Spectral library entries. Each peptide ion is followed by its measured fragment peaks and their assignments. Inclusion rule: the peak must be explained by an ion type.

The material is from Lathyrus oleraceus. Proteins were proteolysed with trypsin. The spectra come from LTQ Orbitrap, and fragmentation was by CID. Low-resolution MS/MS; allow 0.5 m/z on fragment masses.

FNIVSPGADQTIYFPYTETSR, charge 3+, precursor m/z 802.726
(375.20) 66 b(3), (427.36) 124 y(7)^2+, (474.21) 233 b(4)
(492.11) 38 y(4), (500.93) 157 y(8)^2+, (543.32) 38 b(5)-H2O
(561.23) 94 b(5), (582.44) 135 y(9)^2+, (593.32) 40 y(5)
(613.48) 148 b(12)-H2O^2+, (622.44) 94 b(12)^2+, (694.98) 52 b(13)-H2O^2+
(703.99) 197 b(13)^2+, (756.31) 50 y(6), (777.47) 350 b(14)^2+
(853.38) 521 y(7), (854.48) 117 y(7) isotope, (923.68) 547 y(16)^2+
(958.19) 108 b(17)^2+ or y(17)-H2O^2+, (967.16) 999 y(17)^2+, (1000.42) 295 y(8)
(1001.47) 86 y(8) isotope, (1007.67) 58 y(18)-H2O^2+, (1016.72) 81 y(18)^2+
(1163.48) 328 y(9), (1164.48) 137 y(9) isotope, (1243.53) 97 b(12)
(1244.60) 45 b(12) isotope, (1406.60) 78 b(13), (1553.71) 36 b(14)
Confidence: 99%

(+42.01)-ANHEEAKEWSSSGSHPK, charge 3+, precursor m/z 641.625
(244.10) 320 y(2), (525.26) 366 y(5), (542.33) 292 y(10)-H2O^2+
(566.17) 480 y(15)^3+, (569.45) 491 b(9)^2+, (623.18) 757 b(5)
(694.29) 574 b(6), (695.26) 238 b(6) isotope, (699.28) 635 y(7)
(700.25) 298 y(7) isotope, (715.59) 247 y(13)^2+, (770.98) 277 y(14)-H2O^2+
(780.07) 483 y(14)^2+, (786.34) 719 y(8), (787.37) 241 y(8) isotope
(840.37) 999 b(15)^2+, (972.40) 352 y(9)
Confidence: 99%

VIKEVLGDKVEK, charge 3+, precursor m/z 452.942
(147.03) 18 y(1), (185.13) 101 a(2), (213.04) 47 b(2)
(252.27) 20 y(4)^2+, (338.38) 35 y(6)^2+, (375.24) 21 y(3)
(394.89) 38 y(7)^2+, (444.41) 61 y(8)^2+, (470.30) 36 b(4)
(499.98) 90 y(9)-H2O^2+, (503.29) 34 y(4), (508.97) 107 y(9)^2+
(564.06) 217 y(10)-H2O^2+, (569.40) 38 b(5), (573.02) 999 y(10)^2+
(605.87) 45 b(11)^2+, (629.39) 107 y(11)^2+, (657.36) 22 y(6)-H2O
(675.36) 96 y(6), (676.36) 32 y(6) isotope, (788.44) 19 y(7)
(1016.52) 23 y(9)
Confidence: 99%